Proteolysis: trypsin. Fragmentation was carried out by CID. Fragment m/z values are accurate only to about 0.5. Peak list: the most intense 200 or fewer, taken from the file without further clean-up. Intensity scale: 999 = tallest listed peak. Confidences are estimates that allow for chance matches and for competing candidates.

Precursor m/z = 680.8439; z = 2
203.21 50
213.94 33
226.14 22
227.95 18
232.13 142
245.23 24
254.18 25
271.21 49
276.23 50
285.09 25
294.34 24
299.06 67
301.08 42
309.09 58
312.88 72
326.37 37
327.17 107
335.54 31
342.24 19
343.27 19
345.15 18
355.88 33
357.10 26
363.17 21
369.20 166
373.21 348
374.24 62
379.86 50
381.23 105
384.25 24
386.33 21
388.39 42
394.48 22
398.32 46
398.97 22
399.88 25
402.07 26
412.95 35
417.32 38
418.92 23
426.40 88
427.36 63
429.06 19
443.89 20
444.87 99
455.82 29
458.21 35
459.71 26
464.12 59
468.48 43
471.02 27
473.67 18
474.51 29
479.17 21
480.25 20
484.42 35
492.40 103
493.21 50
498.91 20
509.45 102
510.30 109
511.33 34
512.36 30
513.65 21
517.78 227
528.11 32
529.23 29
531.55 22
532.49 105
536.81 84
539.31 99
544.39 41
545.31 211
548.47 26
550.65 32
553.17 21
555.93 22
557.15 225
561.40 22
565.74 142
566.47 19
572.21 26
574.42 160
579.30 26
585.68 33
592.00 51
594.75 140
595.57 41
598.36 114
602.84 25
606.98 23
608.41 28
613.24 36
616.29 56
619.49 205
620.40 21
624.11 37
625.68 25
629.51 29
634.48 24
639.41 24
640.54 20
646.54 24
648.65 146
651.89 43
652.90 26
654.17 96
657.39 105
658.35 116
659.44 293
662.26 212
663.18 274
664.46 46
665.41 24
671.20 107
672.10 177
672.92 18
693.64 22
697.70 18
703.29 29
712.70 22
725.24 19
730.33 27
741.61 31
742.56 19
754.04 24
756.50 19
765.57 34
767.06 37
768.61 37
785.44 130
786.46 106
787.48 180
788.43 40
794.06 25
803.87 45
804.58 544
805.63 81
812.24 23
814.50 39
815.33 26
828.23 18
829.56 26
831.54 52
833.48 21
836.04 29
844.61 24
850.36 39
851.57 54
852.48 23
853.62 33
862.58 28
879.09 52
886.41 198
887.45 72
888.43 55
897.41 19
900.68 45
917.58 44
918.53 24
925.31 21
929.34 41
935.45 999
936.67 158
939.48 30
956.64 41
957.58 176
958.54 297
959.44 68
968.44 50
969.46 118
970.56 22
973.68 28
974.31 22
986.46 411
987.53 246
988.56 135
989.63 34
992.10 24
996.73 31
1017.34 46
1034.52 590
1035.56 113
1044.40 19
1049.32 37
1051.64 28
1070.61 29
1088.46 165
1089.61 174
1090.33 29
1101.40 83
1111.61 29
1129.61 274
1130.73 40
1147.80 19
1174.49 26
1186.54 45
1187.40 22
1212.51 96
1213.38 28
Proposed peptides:
#1 GGVIVMQGSYHGR (0.99)
Calculated mass: 1359.6718 Da
Error: +1.1 ppm
Share of listed intensity explained: 29%
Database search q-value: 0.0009
Precursor neutral mass: 1359.673 Da
Order taken from the database: G1-V3, Q7-S9
Peaks accounted for: 232.13 [y2]; 327.17 [b4]; 369.20 [y3]; 398.32 [a5]; 426.40 [b5]; 517.78 [y9²⁺]; 539.31 [b6-H2O]; 574.42 [y10²⁺]; 657.39 [a7]; 658.35 [y6-H2O]; 672.10 [parent-H2O²⁺]; 804.58 [y7]; 805.63 [y7 isotope]; 829.56 [b9]; 935.45 [y8]; 1034.52 [y9]; 1035.56 [y9 isotope]; 1111.61 [b11-H2O]; 1129.61 [b11]; 1130.73 [b11 isotope]; 1186.54 [b12]; 1187.40 [b12 isotope]